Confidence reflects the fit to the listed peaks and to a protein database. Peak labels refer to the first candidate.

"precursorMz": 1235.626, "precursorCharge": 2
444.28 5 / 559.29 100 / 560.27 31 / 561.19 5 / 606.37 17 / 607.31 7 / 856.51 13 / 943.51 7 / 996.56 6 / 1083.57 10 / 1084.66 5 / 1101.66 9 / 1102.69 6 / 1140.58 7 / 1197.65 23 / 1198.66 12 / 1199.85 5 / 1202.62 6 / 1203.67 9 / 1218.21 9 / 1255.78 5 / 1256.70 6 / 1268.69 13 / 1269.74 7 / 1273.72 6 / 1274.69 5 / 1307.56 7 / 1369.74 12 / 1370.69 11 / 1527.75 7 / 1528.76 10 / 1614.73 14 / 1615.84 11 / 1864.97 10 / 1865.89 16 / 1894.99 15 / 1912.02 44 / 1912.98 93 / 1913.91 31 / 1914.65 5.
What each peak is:
  606.37 y3 +TEK(+229.16)
  996.56 y6 +FQD
  1140.58 y8 +GS
  1197.65 y9 +G
  1268.69 y10 +A
  1369.74 y11 +T
  1527.75 y13 +SA
  1614.73 y14 +S
  1912.02 y17 +PSL
  444.28 b2 +(+229.16)-DV
  559.29 b3 +D
  856.51 b6 +PSL
  943.51 b7 +S
  1101.66 b9 +SA
  1202.62 b10 +T
  1273.72 b11 +A
  1864.97 b17
  1894.99 y17-NH3
  1255.78 b11-H2O
  1256.70 b11-NH3
  1083.57 y7 or b9-H2O
  560.27 b3 13C
  607.31 y3 13C
  1102.69 b9 13C
  1198.66 y9 13C
  1269.74 y10 13C
  1274.69 b11 13C
  1370.69 y11 13C
  1615.84 y14 13C
Peptide: (+229.16)-DVDPSLSSATAGGSFQDTEK(+229.16)
Confidence: 99%
Could also be: nothing close
Modified residues: a TMT 6/10/11-plex tag on the N-terminus and a TMT 6/10/11-plex tag on K20 | Elemental formula: C99[13C]8H170N24[15N]2O40 | Theoretical neutral mass: 2469.2277 Da | Share of listed intensity explained: 69% | Cleavages seen: 10 of 19

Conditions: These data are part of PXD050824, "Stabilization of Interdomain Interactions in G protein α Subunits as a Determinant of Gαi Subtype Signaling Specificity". Sampled organism(s): Homo sapiens. Cleavage enzyme: trypsin. The instrument in this experiment was Orbitrap Fusion; ions were fragmented by CID. The fragment scans are low resolution (about ±0.5 m/z).